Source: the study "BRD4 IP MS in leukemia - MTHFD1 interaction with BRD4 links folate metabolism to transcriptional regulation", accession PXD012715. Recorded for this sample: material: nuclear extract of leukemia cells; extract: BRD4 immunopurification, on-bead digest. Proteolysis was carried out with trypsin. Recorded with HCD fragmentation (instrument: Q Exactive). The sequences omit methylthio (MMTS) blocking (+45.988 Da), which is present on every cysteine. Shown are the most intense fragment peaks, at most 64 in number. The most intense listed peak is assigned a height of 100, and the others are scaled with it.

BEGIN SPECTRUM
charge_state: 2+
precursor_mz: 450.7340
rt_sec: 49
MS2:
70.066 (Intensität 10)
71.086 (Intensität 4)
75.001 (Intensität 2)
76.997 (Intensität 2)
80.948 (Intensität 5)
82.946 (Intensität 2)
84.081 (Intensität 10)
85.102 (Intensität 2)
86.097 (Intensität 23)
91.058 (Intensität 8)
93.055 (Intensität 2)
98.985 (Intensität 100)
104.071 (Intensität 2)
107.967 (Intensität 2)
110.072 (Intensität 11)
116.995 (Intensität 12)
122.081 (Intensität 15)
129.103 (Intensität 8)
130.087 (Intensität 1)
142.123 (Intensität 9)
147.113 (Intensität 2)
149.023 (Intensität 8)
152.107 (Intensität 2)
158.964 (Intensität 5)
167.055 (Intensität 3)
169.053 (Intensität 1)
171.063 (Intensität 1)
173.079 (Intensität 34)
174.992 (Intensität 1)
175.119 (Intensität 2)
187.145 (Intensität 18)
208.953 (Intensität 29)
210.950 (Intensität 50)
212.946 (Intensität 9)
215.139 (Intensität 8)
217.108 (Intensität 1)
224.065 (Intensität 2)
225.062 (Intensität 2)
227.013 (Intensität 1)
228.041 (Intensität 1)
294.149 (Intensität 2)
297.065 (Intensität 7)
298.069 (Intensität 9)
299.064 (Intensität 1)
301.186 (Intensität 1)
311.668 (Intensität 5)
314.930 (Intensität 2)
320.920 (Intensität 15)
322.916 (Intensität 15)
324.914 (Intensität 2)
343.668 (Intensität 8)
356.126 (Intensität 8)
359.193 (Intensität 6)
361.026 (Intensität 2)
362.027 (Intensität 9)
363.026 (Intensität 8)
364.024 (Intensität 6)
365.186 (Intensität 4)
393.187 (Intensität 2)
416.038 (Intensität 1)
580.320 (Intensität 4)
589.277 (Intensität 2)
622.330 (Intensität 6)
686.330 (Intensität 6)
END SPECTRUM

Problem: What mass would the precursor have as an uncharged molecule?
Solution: M = (m/z − 1.00728) × 2 = 899.453 Da.

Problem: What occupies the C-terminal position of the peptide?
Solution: K, that is, lysine.

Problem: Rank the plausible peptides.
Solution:
  ITPSHAM[Oxidation]K [99%]

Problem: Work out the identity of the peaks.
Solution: immonium P 70.066, immonium K-NH3 84.081, immonium L/I 86.097, immonium H 110.072, y1-H2O 129.103, y1-NH3 130.087, y1 147.113, a2 187.145, b2 215.139, y2 294.149, y3-CH4SO 301.186, y6-CH4SO^2 311.668, y6^2 343.668, y3 365.186, y5 589.277, y6-CH4SO 622.330, y6 686.330

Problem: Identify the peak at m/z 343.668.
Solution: It is y6^2 at m/z 343.668: the last 6 residues (PSHAMK), charge 2+.

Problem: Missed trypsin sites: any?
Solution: No missed cleavages.